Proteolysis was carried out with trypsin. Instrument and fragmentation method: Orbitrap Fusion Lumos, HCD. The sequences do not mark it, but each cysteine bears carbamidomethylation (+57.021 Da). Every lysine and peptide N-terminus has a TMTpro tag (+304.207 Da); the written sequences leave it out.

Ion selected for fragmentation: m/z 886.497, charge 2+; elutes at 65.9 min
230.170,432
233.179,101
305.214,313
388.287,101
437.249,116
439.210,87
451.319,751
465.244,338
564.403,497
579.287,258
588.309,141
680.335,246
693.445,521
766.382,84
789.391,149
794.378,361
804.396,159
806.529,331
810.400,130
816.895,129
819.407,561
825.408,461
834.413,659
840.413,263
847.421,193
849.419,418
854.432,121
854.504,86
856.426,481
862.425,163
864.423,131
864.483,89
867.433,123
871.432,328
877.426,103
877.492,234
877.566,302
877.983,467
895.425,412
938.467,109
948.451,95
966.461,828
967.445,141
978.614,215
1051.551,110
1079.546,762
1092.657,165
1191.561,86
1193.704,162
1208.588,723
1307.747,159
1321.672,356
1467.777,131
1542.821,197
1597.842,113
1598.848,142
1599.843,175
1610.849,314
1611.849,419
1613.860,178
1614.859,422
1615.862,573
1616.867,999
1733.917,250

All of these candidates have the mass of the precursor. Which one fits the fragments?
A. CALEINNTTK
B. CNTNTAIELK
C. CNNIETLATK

Option B, CNTNTAIELK. Ion matches (b and y): 4 for A, 18 for B and 6 for C.

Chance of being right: 99%
Peak assignments: 451.319 -> y(1); 564.403 -> y(2); 693.445 -> y(3); 806.529 -> y(4); 877.566 -> y(5); 978.614 -> y(6); 1092.657 -> y(7); 1193.704 -> y(8); 1307.747 -> y(9); 465.244 -> b(1); 579.287 -> b(2); 680.335 -> b(3); 794.378 -> b(4); 895.425 -> b(5); 966.461 -> b(6); 1079.546 -> b(7); 1208.588 -> b(8); 1321.672 -> b(9); 948.451 -> b(6)-H2O; 1191.561 -> b(8)-NH3; 437.249 -> a(1); 766.382 -> a(4); 867.433 -> a(5); 938.467 -> a(6); 1051.551 -> a(7); 877.492 -> precursor-H2O++; 877.983 -> precursor-NH3++; 305.214 -> intact tag